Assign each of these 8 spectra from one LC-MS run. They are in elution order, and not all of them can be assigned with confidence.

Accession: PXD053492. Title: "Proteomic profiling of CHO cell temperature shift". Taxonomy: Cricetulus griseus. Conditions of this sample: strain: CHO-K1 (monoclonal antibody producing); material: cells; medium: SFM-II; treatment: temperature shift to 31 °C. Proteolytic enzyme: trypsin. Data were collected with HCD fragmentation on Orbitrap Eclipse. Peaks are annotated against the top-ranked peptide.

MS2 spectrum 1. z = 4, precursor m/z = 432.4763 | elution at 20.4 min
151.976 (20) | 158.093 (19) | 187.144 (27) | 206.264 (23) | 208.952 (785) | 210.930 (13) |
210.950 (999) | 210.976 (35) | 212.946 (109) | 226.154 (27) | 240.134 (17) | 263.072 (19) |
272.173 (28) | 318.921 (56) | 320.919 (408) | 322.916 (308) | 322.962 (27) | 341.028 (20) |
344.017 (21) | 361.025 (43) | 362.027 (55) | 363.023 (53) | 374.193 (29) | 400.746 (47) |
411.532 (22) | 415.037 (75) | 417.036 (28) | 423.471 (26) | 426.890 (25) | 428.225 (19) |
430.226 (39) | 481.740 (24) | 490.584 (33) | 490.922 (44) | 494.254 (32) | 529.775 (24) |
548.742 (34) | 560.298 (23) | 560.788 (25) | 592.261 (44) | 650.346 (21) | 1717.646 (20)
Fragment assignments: y2 at 272.173 | y4 at 560.298 | y7++ at 430.226 | y9++ at 494.254 | y10++ at 529.775 | y14+++ at 490.584 | y1-NH3 at 158.093 | b2-H2O at 240.134 | p-NH3++++ at 428.225 | y14+++ iso1 at 490.922
Candidate: EKPKDAAGAGLEC(cam)KPR - 0.90
Modified residues: carbamidomethylation on C13
Bond coverage: 6 of 15

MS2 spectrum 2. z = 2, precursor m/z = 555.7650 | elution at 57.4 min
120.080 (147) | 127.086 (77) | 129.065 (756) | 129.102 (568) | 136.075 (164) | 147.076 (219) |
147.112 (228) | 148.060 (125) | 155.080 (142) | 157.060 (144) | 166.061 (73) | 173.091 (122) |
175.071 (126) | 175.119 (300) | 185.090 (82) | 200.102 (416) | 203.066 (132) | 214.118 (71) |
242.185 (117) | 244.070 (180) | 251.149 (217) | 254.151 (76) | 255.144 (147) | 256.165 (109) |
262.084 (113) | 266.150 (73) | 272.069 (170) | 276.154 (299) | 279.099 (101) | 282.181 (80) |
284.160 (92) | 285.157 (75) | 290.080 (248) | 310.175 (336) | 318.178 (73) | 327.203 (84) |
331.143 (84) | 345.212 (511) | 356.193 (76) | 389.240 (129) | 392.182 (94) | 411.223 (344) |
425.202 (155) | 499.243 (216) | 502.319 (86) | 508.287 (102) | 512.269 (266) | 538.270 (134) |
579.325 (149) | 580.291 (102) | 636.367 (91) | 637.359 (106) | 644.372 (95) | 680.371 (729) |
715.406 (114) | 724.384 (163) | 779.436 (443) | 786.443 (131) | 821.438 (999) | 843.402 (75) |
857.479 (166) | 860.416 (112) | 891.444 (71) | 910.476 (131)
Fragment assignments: y1 at 148.060 | y2 at 276.154 | y3 at 389.240 | y4 at 502.319 | b2 at 203.066 | y7-NH3 at 891.444 | a2 at 175.071 | Imm-Y at 136.075
Candidate: SDQDYILKE - 0.80

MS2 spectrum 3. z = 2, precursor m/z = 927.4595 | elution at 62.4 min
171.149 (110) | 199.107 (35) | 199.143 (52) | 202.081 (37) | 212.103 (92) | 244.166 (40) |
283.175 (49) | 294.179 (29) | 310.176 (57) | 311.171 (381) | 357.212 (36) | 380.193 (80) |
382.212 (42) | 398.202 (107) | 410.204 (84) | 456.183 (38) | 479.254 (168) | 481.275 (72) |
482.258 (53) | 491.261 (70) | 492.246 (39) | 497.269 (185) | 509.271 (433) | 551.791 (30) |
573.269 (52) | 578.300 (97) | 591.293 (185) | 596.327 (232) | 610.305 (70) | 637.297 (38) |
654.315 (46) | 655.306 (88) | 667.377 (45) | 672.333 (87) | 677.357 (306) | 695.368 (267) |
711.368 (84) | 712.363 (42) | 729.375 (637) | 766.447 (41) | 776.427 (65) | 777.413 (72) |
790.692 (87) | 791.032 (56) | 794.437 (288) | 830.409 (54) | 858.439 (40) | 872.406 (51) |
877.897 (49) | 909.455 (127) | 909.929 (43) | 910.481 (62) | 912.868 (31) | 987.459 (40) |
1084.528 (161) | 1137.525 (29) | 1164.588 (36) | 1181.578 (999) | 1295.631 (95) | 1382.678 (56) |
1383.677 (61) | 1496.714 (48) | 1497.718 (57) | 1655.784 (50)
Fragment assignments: y2 at 310.176 | y4 at 482.258 | y6 at 711.368 | y7 at 858.439 | y8 at 987.459 | y9 at 1084.528 | y10 at 1181.578 | y10++ at 591.293 | y11 at 1295.631 | y12 at 1382.678 | y13 at 1496.714 | b2 at 199.143 | b4 at 357.212 | b7 at 672.333 | b7-H2O at 654.315 | b7-NH3 at 655.306 | a2 at 171.149 | y12 iso1 at 1383.677 | y13 iso1 at 1497.718
Candidate: VVGTNSNPPEFTQTAYK picked at isotope +1 - 0.99
Modified residues: none
Bond coverage: 11 of 16

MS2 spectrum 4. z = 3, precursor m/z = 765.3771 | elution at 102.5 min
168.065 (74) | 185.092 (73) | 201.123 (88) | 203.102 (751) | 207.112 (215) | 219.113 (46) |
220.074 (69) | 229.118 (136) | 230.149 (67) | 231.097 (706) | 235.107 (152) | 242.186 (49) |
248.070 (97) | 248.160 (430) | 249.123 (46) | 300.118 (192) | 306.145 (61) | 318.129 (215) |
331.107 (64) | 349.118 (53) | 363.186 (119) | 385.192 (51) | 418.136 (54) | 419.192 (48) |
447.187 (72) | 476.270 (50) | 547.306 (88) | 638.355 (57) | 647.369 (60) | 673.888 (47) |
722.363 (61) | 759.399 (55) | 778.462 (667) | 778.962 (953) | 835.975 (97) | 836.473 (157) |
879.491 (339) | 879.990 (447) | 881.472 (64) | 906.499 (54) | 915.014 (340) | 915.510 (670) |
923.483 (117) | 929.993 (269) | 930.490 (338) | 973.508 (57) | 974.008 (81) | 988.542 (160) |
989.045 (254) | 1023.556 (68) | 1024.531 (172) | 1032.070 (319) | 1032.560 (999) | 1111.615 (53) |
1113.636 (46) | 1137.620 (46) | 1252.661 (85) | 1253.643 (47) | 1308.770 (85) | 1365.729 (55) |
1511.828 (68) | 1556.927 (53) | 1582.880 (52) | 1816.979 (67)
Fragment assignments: y5 at 638.355 | y8 at 923.483 | y9 at 1024.531 | y10 at 1137.620 | y12 at 1365.729 | y16++ at 881.472 | y17++ at 929.993 | y18++ at 973.508 | b2 at 248.070 | b3 at 349.118 | b3-H2O at 331.107 | b4-H2O at 418.136 | a2 at 220.074 | y17++ iso1 at 930.490 | y18++ iso1 at 974.008
Candidate: C(cam)STSPGPLELDLTGDLESFKK - 0.90
Modified residues: carbamidomethylation on C1
Bond coverage: 9 of 20
Protein match: Rho GDP-dissociation inhibitor 1 (Arhgdia, G3GXB0)

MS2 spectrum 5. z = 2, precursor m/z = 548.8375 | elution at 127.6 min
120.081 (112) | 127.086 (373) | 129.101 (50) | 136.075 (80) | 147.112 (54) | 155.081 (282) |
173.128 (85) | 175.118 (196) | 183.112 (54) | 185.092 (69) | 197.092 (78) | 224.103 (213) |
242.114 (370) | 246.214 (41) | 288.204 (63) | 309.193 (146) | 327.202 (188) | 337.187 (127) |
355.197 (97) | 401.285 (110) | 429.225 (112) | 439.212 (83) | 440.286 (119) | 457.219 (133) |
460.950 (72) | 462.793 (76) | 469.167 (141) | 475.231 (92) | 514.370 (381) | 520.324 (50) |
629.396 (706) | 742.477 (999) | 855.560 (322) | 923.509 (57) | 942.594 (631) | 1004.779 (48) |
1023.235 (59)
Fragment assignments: y1 at 175.118 | y2 at 288.204 | y3 at 401.285 | y4 at 514.370 | y5 at 629.396 | y6 at 742.477 | y7 at 855.560 | y8 at 942.594 | y9++ at 520.324 | b2 at 155.081 | b3 at 242.114 | b4 at 355.197 | y8-H2O++ at 462.793 | b3-H2O at 224.103 | b4-H2O at 337.187 | a2 at 127.086 | a4 at 327.202 | int PS at 185.092
Candidate: GPSLLDILLR - 0.99
Modified residues: none
Bond coverage: 9 of 9

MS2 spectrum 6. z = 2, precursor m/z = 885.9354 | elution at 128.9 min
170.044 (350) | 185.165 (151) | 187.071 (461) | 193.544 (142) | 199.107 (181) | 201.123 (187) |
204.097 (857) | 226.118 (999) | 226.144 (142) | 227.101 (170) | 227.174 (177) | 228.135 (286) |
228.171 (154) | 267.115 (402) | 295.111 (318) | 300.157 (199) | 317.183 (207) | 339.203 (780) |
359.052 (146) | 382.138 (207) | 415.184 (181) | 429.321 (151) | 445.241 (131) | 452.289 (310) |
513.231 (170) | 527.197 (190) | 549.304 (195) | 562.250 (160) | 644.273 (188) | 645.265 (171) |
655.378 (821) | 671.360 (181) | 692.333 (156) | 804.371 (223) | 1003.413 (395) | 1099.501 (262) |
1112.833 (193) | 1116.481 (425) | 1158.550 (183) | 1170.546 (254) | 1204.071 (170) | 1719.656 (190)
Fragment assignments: y2 at 204.097 | y3 at 317.183 | y6 at 655.378 | b2 at 295.111 | b3 at 382.138 | b5 at 644.273 | b8 at 1003.413 | b9 at 1116.481 | y2-NH3 at 187.071 | y3-NH3 at 300.157 | b4-H2O at 527.197 | a2 at 267.115 | int LPQ at 339.203 | int LPQL at 452.289 | int YSYV at 513.231
Candidate: MYSYVTEELPQLINA - 0.99
Modified residues: none
Bond coverage: 7 of 14

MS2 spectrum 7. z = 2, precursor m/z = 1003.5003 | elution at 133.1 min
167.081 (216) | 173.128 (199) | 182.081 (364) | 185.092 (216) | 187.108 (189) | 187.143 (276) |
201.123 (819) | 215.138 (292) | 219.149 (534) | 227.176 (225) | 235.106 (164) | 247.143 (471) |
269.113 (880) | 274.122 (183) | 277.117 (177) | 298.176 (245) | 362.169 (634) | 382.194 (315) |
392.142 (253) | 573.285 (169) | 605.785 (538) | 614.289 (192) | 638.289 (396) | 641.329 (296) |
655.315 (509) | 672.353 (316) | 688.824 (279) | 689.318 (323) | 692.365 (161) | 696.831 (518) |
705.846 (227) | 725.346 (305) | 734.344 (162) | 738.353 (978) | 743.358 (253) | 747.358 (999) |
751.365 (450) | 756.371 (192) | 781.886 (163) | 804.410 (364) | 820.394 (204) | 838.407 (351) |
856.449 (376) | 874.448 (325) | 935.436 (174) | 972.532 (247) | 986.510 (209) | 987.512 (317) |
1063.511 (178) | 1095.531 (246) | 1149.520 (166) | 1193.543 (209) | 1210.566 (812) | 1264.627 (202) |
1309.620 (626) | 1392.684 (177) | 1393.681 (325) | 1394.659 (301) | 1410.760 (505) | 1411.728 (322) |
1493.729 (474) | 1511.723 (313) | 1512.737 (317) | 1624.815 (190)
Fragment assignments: y1 at 182.081 | y2 at 269.113 | y3 at 382.194 | b2 at 247.143 | b3 at 362.169 | b5 at 638.289 | b6 at 751.365 | b7 at 838.407 | b9 at 1095.531 | b10 at 1210.566 | b10++ at 605.785 | b11 at 1309.620 | b11++ at 655.315 | b12++ at 705.846 | b13 at 1511.723 | b13++ at 756.371 | b14 at 1624.815 | b7-H2O at 820.394 | b10-NH3 at 1193.543 | b12-H2O at 1392.684 | b12-H2O++ at 696.831 | b13-H2O at 1493.729 | b13-H2O++ at 747.358 | b14-NH3++ at 804.410 | a2 at 219.149 | int LS-CO at 173.128 | int TL-CO at 187.143 | int LS at 201.123 | int TL at 215.138 | int LL at 227.176 | int FE at 277.117 | int DFE at 392.142 | b13 iso1 at 1512.737
Candidate: VFDFELSKEDVTTLLSY - 0.99
Modified residues: none
Bond coverage: 13 of 16
Protein match: aldose reductase (Akr1b1, G3HH30)

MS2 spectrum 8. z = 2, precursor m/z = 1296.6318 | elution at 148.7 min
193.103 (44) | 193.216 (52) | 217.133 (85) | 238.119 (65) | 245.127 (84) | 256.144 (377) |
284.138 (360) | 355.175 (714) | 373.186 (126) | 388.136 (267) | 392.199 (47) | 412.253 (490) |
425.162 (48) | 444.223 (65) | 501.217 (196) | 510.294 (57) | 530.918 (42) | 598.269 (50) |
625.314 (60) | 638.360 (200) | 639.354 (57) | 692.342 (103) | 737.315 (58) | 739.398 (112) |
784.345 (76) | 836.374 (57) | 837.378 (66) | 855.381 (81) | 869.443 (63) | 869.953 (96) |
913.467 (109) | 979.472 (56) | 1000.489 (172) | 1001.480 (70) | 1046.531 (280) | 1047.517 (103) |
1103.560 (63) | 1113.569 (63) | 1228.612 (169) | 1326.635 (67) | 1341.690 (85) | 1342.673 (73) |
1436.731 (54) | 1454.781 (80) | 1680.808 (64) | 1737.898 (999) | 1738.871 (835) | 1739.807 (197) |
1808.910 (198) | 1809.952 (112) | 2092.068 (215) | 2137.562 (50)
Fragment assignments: y4 at 412.253 | y6 at 638.360 | y7 at 739.398 | y9 at 913.467 | y10 at 1000.489 | y11 at 1113.569 | y12 at 1228.612 | y13 at 1341.690 | y14 at 1454.781 | y17 at 1737.898 | y17++ at 869.443 | y18 at 1808.910 | y20 at 2092.068 | y20++ at 1046.531 | b3 at 388.136 | b4 at 501.217 | b5 at 598.269 | b6 at 784.345 | b7 at 855.381 | b7-H2O at 837.378 | int PW-CO at 256.144 | int PW at 284.138 | int PWA at 355.175 | int PADLL at 510.294 | int PADLLD at 625.314
Candidate: C(pyrocam)MLLPWAPADLLDLSSSTPEPPAK - 0.70